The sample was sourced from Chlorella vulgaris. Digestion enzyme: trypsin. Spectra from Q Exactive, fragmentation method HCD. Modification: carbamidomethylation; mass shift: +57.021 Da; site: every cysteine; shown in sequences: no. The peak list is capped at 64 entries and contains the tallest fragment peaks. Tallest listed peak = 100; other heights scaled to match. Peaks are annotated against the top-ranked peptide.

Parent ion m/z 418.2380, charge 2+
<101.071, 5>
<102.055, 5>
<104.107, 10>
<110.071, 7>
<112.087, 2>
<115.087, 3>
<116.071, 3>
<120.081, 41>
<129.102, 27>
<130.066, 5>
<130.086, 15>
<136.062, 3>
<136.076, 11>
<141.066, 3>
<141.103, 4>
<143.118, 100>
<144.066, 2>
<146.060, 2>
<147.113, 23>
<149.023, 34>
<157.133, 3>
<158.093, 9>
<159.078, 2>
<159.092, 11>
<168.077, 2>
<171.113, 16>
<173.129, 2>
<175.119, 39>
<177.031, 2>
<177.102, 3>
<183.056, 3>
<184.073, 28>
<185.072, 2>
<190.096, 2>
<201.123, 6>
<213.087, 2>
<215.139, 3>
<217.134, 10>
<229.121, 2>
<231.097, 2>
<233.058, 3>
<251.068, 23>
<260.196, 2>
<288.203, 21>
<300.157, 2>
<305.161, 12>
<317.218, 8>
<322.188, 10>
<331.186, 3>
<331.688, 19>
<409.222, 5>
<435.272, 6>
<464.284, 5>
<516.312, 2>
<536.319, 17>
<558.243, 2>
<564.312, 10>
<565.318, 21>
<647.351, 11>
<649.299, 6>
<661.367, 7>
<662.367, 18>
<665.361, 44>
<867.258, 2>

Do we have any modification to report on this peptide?
No, none to report.

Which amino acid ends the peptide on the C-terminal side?
That is arginine (R).

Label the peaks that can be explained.
175.119  y1 +R
322.188  y2 +F
435.272  y3 +L
536.319  y4 +T
665.361  y5 +E
171.113  b2 +GI
300.157  b3 +E
158.093  y1-NH3
305.161  y2-NH3
647.351  y5-H2O
143.118  a2
213.087  internal ET-H2O
215.139  internal TL
231.097  internal ET
102.055  E immonium
112.087  R-NH3 immonium
120.081  F immonium

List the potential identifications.
GIETLFR
Conf.: 99%

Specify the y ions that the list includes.
y1, y2, y3, y4 and y5.

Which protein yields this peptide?
Uncharacterized protein (D9Q98_003970, A0A9D4YY41), residues 323 to 329.

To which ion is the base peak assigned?
m/z 143.118 is labelled a2, which refers to the first 2 residues (GI), charge 1+, minus CO.